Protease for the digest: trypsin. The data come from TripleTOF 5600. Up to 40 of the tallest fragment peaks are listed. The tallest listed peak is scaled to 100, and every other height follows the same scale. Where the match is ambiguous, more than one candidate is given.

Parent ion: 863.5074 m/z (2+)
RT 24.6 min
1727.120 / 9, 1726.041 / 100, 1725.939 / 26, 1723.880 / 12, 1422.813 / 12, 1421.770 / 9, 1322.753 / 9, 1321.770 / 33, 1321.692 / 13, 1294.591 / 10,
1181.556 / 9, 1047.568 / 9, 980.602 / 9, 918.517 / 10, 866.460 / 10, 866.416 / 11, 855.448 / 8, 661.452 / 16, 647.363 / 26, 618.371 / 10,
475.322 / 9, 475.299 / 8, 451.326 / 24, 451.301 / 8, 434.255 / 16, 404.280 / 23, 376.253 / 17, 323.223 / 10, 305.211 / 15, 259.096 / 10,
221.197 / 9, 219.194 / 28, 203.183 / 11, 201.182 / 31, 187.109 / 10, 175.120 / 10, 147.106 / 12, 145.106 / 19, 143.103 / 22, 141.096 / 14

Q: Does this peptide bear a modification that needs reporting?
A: Yes. Modification(s): an iTRAQ 8-plex tag on the N-terminus and an iTRAQ 8-plex tag on K11.

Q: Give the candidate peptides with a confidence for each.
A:
1. (+304.21)-AVGDVATFPLK(+304.21) - 99%

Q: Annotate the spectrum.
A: 305.211 (intact tag) | 376.253 (b1) | 451.326 (y1) | 475.322 (b2) | 647.363 (b4) | 661.452 (y3) | 918.517 (b7) | 980.602 (y6) | 1047.568 (b8-H2O) | 1726.041 (prec)

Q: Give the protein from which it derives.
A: monodehydroascorbate reductase (NADH) (Ahy_A02g005596, A0A445E7N6), residues 293 to 303.

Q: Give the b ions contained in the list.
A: b1, b2, b4 and b7.